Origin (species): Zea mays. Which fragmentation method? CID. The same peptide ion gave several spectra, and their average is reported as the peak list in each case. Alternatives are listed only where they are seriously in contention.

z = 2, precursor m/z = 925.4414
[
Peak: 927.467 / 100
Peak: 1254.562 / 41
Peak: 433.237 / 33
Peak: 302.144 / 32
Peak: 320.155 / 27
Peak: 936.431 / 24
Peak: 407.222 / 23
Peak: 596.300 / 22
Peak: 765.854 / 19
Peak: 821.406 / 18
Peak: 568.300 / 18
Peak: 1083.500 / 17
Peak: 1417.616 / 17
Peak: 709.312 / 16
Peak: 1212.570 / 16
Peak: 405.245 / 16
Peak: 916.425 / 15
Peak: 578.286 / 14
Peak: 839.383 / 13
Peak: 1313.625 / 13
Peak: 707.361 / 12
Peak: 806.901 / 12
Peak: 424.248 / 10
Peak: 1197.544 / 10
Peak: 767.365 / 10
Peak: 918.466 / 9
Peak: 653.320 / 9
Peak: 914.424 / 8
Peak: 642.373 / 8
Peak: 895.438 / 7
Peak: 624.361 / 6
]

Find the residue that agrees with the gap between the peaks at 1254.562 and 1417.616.
For a gap of 163.054, the match is tyrosine (Y), with residue mass 163.063.

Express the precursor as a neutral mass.
That works out to 1848.868 Da: (m/z − 1.00728) × 2.

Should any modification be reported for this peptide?
No.

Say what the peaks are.
b3-H2O 302.144 | b3 320.155 | a4 405.245 | y3 407.222 | b4 433.237 | a5 568.300 | b5-H2O 578.286 | b5 596.300 | b6 653.320 | y6 707.361 | y12(2+) 709.312 | y13(2+) 765.854 | b7 767.365 | y7 821.406 | y14(2+) 839.383 | b8 914.424 | parent-H2O(2+) 916.425 | y8 936.431 | y9 1083.500 | y10 1197.544 | y11 1254.562 | y12 1417.616

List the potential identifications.
1. ATFLYGNFDNSNVYPK (confident)

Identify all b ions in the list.
b3, b4, b5, b6, b7 and b8.

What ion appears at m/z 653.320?
That's b6 at m/z 653.320, in other words the first 6 residues (ATFLYG), charge 1+.

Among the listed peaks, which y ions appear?
y3, y6, y7, y8, y9, y10, y11, y12, y13 and y14.